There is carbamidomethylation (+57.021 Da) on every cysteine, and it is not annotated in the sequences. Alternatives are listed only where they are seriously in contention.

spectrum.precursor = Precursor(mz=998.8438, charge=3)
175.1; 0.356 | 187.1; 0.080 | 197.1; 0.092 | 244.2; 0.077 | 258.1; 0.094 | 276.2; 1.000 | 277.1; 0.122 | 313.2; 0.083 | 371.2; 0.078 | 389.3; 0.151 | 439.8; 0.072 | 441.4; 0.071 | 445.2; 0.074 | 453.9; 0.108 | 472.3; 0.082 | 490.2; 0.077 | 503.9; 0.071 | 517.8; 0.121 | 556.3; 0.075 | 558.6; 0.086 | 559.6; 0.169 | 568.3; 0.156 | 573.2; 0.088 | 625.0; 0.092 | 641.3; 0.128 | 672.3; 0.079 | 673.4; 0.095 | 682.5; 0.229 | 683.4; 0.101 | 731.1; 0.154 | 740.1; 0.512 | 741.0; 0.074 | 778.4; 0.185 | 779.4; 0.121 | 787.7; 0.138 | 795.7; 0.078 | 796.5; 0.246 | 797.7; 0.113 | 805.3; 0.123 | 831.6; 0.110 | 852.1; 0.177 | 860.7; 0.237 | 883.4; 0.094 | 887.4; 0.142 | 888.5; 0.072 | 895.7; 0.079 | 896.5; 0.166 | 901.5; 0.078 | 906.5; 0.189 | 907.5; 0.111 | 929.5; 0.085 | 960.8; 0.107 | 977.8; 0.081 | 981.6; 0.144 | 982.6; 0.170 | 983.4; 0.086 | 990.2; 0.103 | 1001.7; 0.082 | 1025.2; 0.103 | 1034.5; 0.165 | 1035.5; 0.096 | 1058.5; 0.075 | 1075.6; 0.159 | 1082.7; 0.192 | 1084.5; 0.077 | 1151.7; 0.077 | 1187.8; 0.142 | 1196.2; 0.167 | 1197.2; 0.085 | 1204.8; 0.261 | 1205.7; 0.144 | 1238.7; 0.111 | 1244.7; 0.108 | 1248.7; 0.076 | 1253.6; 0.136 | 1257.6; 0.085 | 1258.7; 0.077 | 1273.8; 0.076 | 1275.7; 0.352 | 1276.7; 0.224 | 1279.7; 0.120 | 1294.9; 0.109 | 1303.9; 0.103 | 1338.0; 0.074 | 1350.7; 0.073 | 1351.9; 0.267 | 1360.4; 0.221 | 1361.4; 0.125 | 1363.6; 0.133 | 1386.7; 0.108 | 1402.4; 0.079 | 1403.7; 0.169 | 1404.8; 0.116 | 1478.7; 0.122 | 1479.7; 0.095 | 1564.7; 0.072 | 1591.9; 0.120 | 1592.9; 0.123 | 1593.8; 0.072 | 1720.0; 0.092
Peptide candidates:
1) KALQEAHQQTLDDLQAEEDKVNTLTK(fo)	0.45
2) KALQEAHQQTLDDLQAEEDKVNTLT(fo)K	0.40
The doubt is over which residue is modified.
Measured neutral mass: 2993.510 Da
Ions assigned, assuming the first:
  175.1 y1
  258.1 y2-H2O
  276.2 y2
  313.2 b3
  371.2 y3-H2O
  389.3 y3
  441.4 b4
  453.9 b8^2+
  472.3 y4-H2O
  490.2 y4
  517.8 b9^2+
  625.0 b11^2+
  641.3 b6
  682.5 b12^2+
  731.1 b13-H2O^2+
  740.1 b13^2+
  778.4 b7
  796.5 b14^2+
  831.6 y7
  860.7 b15^2+
  906.5 b8
  907.5 b8 isotope
  929.5 y8-NH3
  960.8 b17^2+
  1025.2 b18^2+
  1034.5 b9
  1035.5 b9 isotope
  1058.5 y9-NH3
  1075.6 y9
  1082.7 b19^2+
  1196.2 b21^2+
  1204.8 y10 or y21-NH3^2+
  1248.7 b11
  1257.6 y11-H2O
  1275.7 y11
  1276.7 y11 isotope
  1303.9 b23^2+
  1360.4 b24^2+
  1363.6 b12
  1403.7 y12
  1404.8 y12 isotope
  1478.7 b13
  1479.7 b13 isotope
  1591.9 b14
  1592.9 b14 isotope
  1720.0 b15

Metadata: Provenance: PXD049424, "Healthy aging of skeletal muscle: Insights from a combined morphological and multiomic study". Taxonomy: Homo sapiens. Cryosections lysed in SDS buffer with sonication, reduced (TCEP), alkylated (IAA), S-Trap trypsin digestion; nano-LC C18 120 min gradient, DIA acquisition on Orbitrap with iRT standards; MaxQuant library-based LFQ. Recorded for this sample: material: skeletal muscle biopsy; clinical group: healthy (no neuromuscular disorder); extract: whole tissue protein lysate, tryptic digest. Enzyme: trypsin. Instrument and fragmentation method: Orbitrap Fusion Lumos, HCD. Fragment m/z values are accurate only to about 0.5.